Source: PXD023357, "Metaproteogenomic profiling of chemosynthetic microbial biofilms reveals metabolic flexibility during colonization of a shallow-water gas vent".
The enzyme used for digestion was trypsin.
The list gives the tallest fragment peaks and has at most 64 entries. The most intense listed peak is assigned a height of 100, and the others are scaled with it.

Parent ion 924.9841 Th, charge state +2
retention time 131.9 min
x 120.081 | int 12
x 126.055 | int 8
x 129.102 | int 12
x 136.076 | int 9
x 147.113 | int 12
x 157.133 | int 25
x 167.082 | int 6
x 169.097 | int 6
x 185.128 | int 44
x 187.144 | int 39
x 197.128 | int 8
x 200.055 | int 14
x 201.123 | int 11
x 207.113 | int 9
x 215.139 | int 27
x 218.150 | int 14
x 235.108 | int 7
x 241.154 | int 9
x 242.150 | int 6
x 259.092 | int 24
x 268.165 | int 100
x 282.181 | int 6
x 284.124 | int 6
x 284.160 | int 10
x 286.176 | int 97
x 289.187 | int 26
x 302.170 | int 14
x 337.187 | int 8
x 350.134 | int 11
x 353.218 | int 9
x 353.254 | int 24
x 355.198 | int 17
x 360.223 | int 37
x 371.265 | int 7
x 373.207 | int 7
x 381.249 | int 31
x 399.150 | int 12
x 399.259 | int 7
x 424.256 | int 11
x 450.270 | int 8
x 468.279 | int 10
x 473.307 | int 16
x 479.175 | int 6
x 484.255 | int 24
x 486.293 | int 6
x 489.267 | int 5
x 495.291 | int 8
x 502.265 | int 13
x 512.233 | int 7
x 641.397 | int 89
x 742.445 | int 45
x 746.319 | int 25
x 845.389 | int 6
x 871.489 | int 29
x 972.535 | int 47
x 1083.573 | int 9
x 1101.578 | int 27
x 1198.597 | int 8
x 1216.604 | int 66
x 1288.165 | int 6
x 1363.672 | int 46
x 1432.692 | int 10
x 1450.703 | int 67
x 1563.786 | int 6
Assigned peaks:
y1	147.113
y2	218.150
y3	289.187
y4	360.223
y5	473.307
y7	641.397
y8	742.445
y9	871.489
y10	972.535
y11	1101.578
y12	1216.604
y13	1363.672
y14	1450.703
y15	1563.786
b2	185.128
b3	286.176
b4	399.259
b5	486.293
y1-H2O	129.102
y2-NH3	201.123
y11-H2O	1083.573
y12-H2O	1198.597
y14-H2O	1432.692
b3-H2O	268.165
b4-H2O	381.249
b5-H2O	468.279
a2	157.133
a4	371.265
internal PA	169.097
internal LT-CO	187.144
internal LT-H2O	197.128
internal SF-CO	207.113
internal LT	215.139
internal SF	235.108
internal PAL	282.181
internal TIS-H2O	284.160
internal TIS	302.170
internal SFD	350.134
internal PALA	353.218
internal PALAA	424.256
internal SFDE	479.175
internal PALAAA	495.291
imm F	120.081
Peptide: ALTISFDETETPALAAAK - 99%
Theoretical neutral mass: 1847.9517 Da
Cleavages seen: 15 of 17
Measured neutral mass: 1847.954 Da
Order taken from the database: A1-L2, P12-A13